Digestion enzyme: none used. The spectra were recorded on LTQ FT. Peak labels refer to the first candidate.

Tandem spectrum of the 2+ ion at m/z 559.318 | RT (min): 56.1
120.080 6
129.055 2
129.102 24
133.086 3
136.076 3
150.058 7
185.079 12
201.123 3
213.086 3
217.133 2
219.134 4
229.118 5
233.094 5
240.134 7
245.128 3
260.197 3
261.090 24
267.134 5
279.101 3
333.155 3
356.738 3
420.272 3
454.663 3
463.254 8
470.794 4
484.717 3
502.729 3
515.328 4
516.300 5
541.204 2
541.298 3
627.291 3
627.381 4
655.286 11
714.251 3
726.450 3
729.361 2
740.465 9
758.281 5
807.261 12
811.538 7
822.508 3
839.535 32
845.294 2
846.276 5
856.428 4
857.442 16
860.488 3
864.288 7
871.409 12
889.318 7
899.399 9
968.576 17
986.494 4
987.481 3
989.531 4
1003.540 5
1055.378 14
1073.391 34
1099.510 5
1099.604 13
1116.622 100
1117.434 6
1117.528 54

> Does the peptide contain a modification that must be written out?
No, none.

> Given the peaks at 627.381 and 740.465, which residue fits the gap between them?
Spacing 113.084 -> leucine or isoleucine (L/I), residue mass 113.084.

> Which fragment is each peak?
839.535 [b7+], 261.090 [y2-H2O+], 968.576 [b8+], 740.465 [b6+], 240.134 [b2-H2O+], 150.058 [y1+], 811.538 [a7+], 627.381 [b5+], 989.531 [y8+], 860.488 [y7+], 822.508 [b7-NH3+], 279.101 [y2+], 420.272 [b7++]

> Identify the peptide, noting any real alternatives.
KEKLQIVEM (confidence 99%)